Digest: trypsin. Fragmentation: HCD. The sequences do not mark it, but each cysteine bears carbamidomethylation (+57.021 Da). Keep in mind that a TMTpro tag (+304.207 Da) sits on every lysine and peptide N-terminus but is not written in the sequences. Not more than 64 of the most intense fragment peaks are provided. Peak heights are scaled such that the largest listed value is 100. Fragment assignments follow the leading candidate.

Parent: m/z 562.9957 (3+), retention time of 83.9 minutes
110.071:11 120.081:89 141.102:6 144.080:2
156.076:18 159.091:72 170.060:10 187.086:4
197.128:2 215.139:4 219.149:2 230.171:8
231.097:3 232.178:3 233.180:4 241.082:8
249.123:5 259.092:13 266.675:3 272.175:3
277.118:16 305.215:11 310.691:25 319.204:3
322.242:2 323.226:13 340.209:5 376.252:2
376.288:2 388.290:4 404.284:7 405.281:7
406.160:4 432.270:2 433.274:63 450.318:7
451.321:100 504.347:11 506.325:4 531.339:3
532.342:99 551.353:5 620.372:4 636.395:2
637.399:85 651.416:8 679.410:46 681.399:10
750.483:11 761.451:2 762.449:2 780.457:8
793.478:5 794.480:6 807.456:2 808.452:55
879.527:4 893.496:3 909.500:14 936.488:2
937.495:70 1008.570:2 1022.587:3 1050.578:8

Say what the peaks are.
120.081 F immonium; 159.091 W immonium; 231.097 internal EE-CO; 241.082 internal EE-H2O; 249.123 internal FE-CO; 259.092 internal EE; 277.118 internal FE; 305.215 cleaved tag; 310.691 y2-NH3^2; 319.204 y2^2; 405.281 a1; 406.160 internal FEE; 433.274 b1; 451.321 y1; 504.347 a2; 532.342 b2; 620.372 y2-NH3; 637.399 y2; 651.416 a3; 679.410 b3; 750.483 y3; 780.457 a4; 808.452 b4; 879.527 y4; 909.500 a5; 937.495 b5; 1008.570 y5; 1022.587 a6; 1050.578 b6

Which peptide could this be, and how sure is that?
QVFEELWK (0.99)

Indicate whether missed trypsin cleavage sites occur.
Missed cleavages: none.

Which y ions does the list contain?
y1, y2, y3, y4 and y5.